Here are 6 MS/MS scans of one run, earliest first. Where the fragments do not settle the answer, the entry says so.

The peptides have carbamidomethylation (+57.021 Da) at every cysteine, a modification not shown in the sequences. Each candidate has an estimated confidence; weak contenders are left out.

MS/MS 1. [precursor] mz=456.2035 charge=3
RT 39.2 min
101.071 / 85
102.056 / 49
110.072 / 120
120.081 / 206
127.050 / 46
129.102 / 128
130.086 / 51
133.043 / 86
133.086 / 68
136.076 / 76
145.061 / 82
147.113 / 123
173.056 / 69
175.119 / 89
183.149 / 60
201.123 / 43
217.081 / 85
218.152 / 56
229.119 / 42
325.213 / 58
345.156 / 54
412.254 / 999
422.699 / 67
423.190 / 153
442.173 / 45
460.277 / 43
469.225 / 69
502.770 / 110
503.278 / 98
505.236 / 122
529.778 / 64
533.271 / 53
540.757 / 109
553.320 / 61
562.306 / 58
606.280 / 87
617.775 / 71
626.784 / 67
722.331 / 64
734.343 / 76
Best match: N(+0.98)GNAFQQHYMR
Confidence: 0.85
Also possible: NGN(+0.98)AFQQHYMR 0.15
Positional isomers that this scan does not fully resolve.
Monoisotopic mass: 1365.5884 Da | Share of listed intensity explained: 35% | Stretches of unproven order: N1-G2, F5-Q6, Y9-M10
Peak assignments (top candidate): 175.119 (y1); 469.225 (y3); 606.280 (y4); 734.343 (y5); 505.236 (y7++); 540.757 (y8++); 173.056 (b2); 423.190 (y6-NH3++); 617.775 (y10-NH3++); 145.061 (a2); 101.071 (immonium Q); 110.072 (immonium H); 120.081 (immonium F); 136.076 (immonium Y)

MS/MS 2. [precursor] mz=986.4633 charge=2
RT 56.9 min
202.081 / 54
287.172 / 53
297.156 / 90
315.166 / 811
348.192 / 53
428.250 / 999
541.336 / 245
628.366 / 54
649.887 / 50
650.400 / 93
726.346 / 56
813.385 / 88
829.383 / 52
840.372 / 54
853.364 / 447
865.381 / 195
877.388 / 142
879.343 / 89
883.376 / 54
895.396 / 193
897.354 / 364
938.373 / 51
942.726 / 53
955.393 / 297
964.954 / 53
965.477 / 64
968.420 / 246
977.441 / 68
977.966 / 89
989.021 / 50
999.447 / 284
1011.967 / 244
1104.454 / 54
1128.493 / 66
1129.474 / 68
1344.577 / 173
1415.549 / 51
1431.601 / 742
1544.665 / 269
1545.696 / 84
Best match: (+43.01)-GTILISSEEGETEANNHK
Confidence: 0.90
Monoisotopic mass: 1970.9181 Da | Share of listed intensity explained: 56% | Stretches of unproven order: G1-T2, S7-E8, G10-E11, T12-K18
Peak assignments: 813.385 (y7); 999.447 (y9); 1128.493 (y10); 1344.577 (y12); 1431.601 (y13); 1544.665 (y14); 829.383 (y15++); 202.081 (b2); 315.166 (b3); 428.250 (b4); 541.336 (b5); 628.366 (b6); 297.156 (b3-H2O); 287.172 (a3); 977.966 (precursor-NH3++)

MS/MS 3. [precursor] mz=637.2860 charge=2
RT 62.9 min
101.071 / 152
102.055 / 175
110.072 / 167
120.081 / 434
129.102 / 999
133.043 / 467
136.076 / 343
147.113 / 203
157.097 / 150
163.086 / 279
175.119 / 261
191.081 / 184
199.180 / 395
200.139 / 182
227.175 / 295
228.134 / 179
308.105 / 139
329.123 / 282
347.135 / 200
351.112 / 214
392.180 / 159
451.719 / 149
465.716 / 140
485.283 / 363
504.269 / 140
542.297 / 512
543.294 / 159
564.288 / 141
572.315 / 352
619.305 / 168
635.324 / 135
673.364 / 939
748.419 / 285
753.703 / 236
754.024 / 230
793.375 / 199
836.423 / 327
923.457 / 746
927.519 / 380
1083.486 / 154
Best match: (+43.01)-FCSYTSPNVR
Confidence: 0.99
Monoisotopic mass: 1272.5557 Da | Share of listed intensity explained: 44% | Stretches of unproven order: P7-V9
Peak assignments: 175.119 (y1); 485.283 (y4); 572.315 (y5); 673.364 (y6); 836.423 (y7); 923.457 (y8); 1083.486 (y9); 191.081 (b1); 351.112 (b2); 163.086 (a1); 120.081 (immonium F); 133.043 (immonium C(cam)); 136.076 (immonium Y)

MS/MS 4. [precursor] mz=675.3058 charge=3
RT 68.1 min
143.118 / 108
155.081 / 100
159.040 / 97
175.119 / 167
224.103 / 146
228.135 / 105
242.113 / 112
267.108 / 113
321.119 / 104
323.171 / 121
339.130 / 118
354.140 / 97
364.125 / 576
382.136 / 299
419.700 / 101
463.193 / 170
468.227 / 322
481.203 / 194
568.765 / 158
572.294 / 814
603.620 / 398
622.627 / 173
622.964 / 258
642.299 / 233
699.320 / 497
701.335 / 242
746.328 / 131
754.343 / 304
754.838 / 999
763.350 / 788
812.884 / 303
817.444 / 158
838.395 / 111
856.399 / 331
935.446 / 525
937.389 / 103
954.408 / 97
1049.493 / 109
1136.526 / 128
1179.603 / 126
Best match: (+43.01)-DGPSVQNFSNPHEPWNR
Confidence: 0.99
Monoisotopic mass: 2022.8933 Da | Share of listed intensity explained: 83% | Stretches of unproven order: P14-N16
Peak assignments: 175.119 (y1); 572.294 (y4); 701.335 (y5); 838.395 (y6); 419.700 (y6++); 935.446 (y7); 468.227 (y7++); 1049.493 (y8); 1136.526 (y9); 568.765 (y9++); 642.299 (y10++); 699.320 (y11++); 763.350 (y12++); 812.884 (y13++); 856.399 (y14++); 603.620 (y15+++); 622.627 (y16+++); 159.040 (b1); 754.343 (y12-H2O++); 754.838 (y12-NH3++); 382.136 (b4-H2O); 481.203 (b5-H2O); 155.081 (GP internal); 224.103 (GPS-H2O internal); 228.135 (VQ internal); 242.113 (GPS internal); 267.108 (HE internal); 463.193 (NFSN internal); 622.964 (y16+++ 13C)

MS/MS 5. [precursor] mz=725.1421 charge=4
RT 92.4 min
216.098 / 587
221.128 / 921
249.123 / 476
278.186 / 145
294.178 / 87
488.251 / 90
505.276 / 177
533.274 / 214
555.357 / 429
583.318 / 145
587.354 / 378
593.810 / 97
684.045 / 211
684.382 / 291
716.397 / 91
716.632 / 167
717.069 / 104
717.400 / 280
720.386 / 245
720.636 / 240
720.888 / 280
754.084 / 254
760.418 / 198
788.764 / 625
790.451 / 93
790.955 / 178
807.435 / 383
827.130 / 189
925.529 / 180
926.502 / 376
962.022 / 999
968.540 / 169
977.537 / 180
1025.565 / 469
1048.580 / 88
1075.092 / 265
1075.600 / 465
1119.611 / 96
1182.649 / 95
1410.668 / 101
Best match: FGTNISQVNSFVNLRETTPVHPLLGR selected as M+1
Confidence: 0.60
Peak assignments: 555.357 (y5); 278.186 (y5++); 968.540 (y17++); 1025.565 (y18++); 684.045 (y18+++); 1075.092 (y19++); 717.069 (y19+++); 1182.649 (y21++); 788.764 (y21+++); 533.274 (b5); 505.276 (a5); 720.386 (precursor-H2O++++); 720.636 (precursor-NH3++++); 684.382 (y18+++ 13C); 717.400 (y19+++ 13C); 720.888 (precursor-NH3++++ 13C); 1075.600 (y19++ 13C)

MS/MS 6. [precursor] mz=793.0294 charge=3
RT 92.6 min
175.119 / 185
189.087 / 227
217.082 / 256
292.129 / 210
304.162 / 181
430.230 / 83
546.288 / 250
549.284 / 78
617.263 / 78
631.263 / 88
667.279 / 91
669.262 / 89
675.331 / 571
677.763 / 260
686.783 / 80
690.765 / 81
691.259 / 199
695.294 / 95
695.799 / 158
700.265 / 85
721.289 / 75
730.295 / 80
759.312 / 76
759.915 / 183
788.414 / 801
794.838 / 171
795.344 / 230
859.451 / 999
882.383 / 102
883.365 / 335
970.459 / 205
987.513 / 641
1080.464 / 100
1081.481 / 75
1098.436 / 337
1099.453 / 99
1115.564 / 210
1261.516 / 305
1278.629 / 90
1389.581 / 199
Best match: SESPDHMVSQYQQALEEIER selected as M+1
Confidence: 0.90
Monoisotopic mass: 2375.0700 Da | Share of listed intensity explained: 75% | Stretches of unproven order: S1-E2, S3-V8, S9-Q10, E17-I18
Peak assignments: 175.119 (y1); 304.162 (y2); 546.288 (y4); 675.331 (y5); 788.414 (y6); 859.451 (y7); 430.230 (y7++); 987.513 (y8); 1115.564 (y9); 1278.629 (y10); 217.082 (b2); 883.365 (b8); 1261.516 (b11); 631.263 (b11++); 1389.581 (b12); 695.294 (b12++); 759.312 (b13++); 794.838 (b14++); 549.284 (y9-H2O++); 686.783 (b12-NH3++); 189.087 (a2); 292.129 (QY internal); 695.799 (b12++ 13C); 795.344 (b14++ 13C)

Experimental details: The sample analysed here came from Homo sapiens. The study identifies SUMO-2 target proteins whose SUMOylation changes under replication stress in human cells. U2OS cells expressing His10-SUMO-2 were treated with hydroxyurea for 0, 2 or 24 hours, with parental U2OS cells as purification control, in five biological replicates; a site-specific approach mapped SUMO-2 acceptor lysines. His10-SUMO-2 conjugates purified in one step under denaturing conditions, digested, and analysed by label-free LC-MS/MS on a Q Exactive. The sample: strain: U2OS; treatment: untreated; time: 0 h; extract: His10-SUMO-2 conjugate purification (denaturing). The digestion used trypsin. Fragmentation mode: HCD.